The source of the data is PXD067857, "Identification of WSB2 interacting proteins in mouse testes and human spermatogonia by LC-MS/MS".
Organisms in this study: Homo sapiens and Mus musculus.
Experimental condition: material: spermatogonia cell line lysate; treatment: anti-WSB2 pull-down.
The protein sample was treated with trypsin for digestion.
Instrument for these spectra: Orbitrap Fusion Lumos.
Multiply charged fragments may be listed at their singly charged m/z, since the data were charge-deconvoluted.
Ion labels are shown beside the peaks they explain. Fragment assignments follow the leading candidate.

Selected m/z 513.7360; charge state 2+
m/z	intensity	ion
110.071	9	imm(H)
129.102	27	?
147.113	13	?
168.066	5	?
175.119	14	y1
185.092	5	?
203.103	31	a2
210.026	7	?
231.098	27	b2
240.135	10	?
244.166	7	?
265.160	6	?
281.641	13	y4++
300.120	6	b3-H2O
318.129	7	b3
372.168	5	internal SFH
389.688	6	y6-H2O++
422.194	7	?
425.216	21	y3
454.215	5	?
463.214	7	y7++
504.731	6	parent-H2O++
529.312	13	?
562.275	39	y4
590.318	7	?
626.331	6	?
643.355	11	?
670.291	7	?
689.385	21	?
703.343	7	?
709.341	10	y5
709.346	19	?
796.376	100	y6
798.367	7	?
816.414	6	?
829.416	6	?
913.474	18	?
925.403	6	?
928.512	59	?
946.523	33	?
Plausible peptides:
1) TESFHSYR (99%)
PTMs: none; Elemental formula: C45H63N13O15; Monoisotopic mass: 1025.4567 Da; Error: +0.8 ppm; Share of listed intensity explained: 49%; Bond coverage: 6 of 7; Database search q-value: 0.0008; Neutral mass: 1025.457 Da; Stretches of unproven order: S6-Y7